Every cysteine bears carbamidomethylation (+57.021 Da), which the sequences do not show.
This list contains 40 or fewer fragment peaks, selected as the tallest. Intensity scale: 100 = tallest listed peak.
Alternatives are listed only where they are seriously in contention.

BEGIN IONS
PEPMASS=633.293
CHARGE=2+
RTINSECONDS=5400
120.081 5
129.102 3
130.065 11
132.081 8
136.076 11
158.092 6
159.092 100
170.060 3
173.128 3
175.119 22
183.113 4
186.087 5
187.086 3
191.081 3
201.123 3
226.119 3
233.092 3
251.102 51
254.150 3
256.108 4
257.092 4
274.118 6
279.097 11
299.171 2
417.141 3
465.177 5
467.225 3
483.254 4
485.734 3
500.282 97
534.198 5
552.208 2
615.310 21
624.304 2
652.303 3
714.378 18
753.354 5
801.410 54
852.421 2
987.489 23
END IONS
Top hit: DYWSVDPLDR, probability 99%
Modified residues: none
Elemental formula: C57H80N14O19
Monoisotopic mass: 1264.5724 Da
Bond coverage: 6 of 9
Source protein: Gelsolin (GSN, P06396)
Residues: 766-775
Organism: Homo sapiens
Neutral mass: 1264.571 Da
Stretches of unproven order: D1-Y2, P7-D9
Peak annotations:
mz,ion
136.076,imm Y
158.092,y1-NH3
159.092,imm W
175.119,y1
251.102,a2
256.108,internal WS-H2O
274.118,internal WS
279.097,b2
465.177,b3
483.254,y4-NH3
485.734,y8-NH3^2
500.282,y4
534.198,b4-H2O
552.208,b4
615.310,y5
714.378,y6
801.410,y7
987.489,y8

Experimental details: Sample organism: Homo sapiens. The sample: extract: depleted plasma, basic reversed-phase peptide fraction; fraction: 6. Ion dissociation was performed by HCD.